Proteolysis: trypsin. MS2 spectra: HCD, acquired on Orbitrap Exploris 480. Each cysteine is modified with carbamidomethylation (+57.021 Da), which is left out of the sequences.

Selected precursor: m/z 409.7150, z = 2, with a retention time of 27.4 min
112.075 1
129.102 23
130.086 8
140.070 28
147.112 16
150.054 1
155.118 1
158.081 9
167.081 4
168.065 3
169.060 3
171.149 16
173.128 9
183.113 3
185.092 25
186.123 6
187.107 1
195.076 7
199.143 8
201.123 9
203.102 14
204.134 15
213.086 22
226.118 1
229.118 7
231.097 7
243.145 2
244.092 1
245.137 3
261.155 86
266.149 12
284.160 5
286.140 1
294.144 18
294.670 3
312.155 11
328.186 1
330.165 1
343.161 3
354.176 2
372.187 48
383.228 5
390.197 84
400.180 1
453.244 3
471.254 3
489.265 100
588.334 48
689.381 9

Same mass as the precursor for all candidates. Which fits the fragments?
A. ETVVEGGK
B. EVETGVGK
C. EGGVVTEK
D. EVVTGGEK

The answer is ETVVEGGK, option A. Totals of matched b and y ions: 11 for A, 4 for B, 4 for C and 5 for D.

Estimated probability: 99%
Identified fragments: 489.27 y5, 261.16 y3, 390.20 y4, 588.33 y6, 372.19 y4-H2O, 129.10 y1-H2O, 213.09 b2-H2O, 147.11 y1, 171.15 int VV-CO, 204.13 y2, 203.10 a2, 312.16 b3-H2O, 201.12 int TV, 689.38 y7, 173.13 int TV-CO, 199.14 int VV, 130.09 y1-NH3, 231.10 b2, 229.12 int VE, 186.12 y2-H2O, 245.14 y5^2+, 343.16 int VEGG, 294.67 y6^2+, 183.11 int TV-H2O, 471.25 y5-H2O, 243.15 y3-H2O, 286.14 int VEG, 328.19 int VVE, 244.09 int EGG, 330.17 b3, 187.11 y2-NH3